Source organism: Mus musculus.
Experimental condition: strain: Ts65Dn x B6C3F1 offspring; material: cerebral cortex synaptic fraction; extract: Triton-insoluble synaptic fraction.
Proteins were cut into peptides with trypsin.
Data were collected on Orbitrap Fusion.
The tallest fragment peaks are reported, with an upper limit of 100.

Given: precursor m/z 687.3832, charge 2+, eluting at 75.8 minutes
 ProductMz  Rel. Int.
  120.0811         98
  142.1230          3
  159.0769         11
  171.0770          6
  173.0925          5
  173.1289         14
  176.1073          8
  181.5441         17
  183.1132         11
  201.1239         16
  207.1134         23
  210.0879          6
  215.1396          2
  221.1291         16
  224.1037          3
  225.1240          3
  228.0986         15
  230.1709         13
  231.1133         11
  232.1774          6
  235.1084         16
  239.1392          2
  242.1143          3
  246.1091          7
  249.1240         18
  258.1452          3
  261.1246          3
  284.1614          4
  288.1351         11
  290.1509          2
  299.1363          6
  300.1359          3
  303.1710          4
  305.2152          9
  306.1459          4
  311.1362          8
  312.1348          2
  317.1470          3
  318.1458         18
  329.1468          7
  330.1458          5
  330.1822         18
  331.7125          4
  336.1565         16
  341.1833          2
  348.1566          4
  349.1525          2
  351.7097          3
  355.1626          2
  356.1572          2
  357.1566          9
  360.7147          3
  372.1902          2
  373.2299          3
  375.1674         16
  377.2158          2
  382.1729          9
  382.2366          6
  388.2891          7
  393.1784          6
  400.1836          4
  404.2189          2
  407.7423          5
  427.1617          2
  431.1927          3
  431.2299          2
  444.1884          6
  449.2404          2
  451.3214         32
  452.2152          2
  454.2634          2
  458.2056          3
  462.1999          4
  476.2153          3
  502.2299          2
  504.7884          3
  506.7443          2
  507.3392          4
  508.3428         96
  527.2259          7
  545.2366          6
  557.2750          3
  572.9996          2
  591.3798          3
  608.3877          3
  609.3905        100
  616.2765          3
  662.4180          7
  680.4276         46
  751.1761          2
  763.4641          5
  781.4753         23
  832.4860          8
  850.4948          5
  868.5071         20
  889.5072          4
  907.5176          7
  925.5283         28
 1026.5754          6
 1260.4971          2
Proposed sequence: ISFTGSTATGK[TMTpro] (secure, 99%)
PTMs: a TMTpro tag on K11; Elemental formula: C54[13C]7H101N13[15N]2O20; Precursor error: -0.3 ppm; Backbone bonds with an ion: 9 of 10; Source protein: Succinate-semialdehyde dehydrogenase, mitochondrial (Aldh5a1, Q8BWF0); Order taken from the database: I1-S2
Interpreted peaks: y1 = 451.3214; y2 = 508.3428; y3 = 609.3905; y4 = 680.4276; y5 = 781.4753; y6 = 868.5071; y7 = 925.5283; y8 = 1026.5754; b2 = 201.1239; b4 = 449.2404; y3-18 = 591.3798; y4-18 = 662.4180; y5-18 = 763.4641; y5-18(2+) = 382.2366; y6-18 = 850.4948; y7-18 = 907.5176; y7-18(2+) = 454.2634; y8-18(2+) = 504.7884; b2-18 = 183.1132; b3-18 = 330.1822; b4-18 = 431.2299; a2 = 173.1289; int TG = 159.0769; int TA = 173.0925; int SF-28 = 207.1134; int FT-28 = 221.1291; int TGS-18 = 228.0986; int FT-18 = 231.1133; int SF = 235.1084; int TGS = 246.1091; int FT = 249.1240; int FTG-18 = 288.1351; int FTG = 306.1459; int GSTA = 317.1470; int SFT-18 = 318.1458; int SFT = 336.1565; int SFTG = 393.1784; imm F = 120.0811; intact tag = 305.2152